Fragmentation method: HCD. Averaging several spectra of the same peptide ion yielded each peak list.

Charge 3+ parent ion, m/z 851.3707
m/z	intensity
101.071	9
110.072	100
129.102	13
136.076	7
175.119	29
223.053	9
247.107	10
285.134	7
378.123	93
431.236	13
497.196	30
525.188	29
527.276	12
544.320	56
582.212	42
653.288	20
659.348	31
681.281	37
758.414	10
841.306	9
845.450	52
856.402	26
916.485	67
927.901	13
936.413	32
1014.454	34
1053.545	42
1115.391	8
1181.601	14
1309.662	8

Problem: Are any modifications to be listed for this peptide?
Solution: Yes - cyclised carbamidomethylation on C1, carbamidomethylation on C7 and carbamidomethylation on C10.

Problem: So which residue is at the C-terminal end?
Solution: Arginine (R)

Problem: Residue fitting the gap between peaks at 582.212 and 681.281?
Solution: Observed difference: 99.069. Matching residue: valine (V). Residue mass: 99.068.

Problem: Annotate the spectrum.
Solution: {"y1": 175.119, "y3": 431.236, "y4": 544.320, "y5": 659.348, "y6": 758.414, "y7": 845.450, "y8": 916.485, "y9": 1053.545, "y9++": 527.276, "y10": 1181.601, "y11": 1309.662, "y15++": 856.402, "y16++": 936.413, "y18++": 1014.454, "b3": 378.123, "b4": 525.188, "b5": 582.212, "b6": 681.281, "b7": 841.306, "b10": 1115.391, "y16-NH3++": 927.901, "b2-H2O": 223.053, "a4": 497.196, "a6": 653.288, "int(HF)": 285.134, "Imm-Q": 101.071, "Imm-H": 110.072}

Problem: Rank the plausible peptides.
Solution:
1) C(+39.99)PHFGVC(+57.02)GGC(+57.02)QQQHASVDLQQR	0.99